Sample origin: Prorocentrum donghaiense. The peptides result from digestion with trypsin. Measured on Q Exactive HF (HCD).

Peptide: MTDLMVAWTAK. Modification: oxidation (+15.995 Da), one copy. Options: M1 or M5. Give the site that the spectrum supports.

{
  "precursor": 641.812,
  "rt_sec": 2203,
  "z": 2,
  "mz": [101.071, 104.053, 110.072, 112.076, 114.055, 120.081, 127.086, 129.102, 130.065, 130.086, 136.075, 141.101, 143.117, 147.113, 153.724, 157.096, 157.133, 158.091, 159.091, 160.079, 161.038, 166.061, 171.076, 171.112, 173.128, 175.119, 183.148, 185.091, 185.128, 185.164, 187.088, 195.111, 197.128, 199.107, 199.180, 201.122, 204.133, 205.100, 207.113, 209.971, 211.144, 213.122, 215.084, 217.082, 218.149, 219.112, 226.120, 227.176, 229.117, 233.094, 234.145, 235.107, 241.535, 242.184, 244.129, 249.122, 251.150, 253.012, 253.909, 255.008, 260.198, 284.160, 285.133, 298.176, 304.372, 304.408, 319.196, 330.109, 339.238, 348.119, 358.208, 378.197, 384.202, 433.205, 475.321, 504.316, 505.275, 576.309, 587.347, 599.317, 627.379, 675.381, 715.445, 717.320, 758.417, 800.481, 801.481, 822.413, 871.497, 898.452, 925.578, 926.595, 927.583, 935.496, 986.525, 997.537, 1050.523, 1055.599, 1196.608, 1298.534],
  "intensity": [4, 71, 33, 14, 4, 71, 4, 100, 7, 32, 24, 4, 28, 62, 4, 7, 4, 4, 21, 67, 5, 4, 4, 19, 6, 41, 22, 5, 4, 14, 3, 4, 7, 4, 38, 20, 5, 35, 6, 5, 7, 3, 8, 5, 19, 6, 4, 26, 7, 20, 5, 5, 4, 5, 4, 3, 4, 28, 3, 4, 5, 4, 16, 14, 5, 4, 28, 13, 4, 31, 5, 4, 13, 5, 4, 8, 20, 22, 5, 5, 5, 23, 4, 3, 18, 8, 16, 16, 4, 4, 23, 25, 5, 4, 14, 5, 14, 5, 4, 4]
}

MTDLM(ox)VAWTAK, modified at M5. Compatible with b2 at 233.094, b3 at 348.119 and y7 at 822.413: M5. Not compatible: M1.

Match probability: 99%
Peak identities: 104.05 -> M immonium | 129.10 -> y1-18 | 130.09 -> y1-17 | 147.11 -> y1 | 159.09 -> W immonium | 201.12 -> y2-17 | 205.10 -> a2 | 215.08 -> b2-18 | 218.15 -> y2 | 233.09 -> b2 | 319.20 -> y3 | 330.11 -> b3-18 | 348.12 -> b3 | 505.28 -> y4 | 576.31 -> y5 | 675.38 -> y6 | 758.42 -> y7-64 | 822.41 -> y7 | 871.50 -> y8-64 | 935.50 -> y8 | 986.53 -> y9-64 | 1050.52 -> y9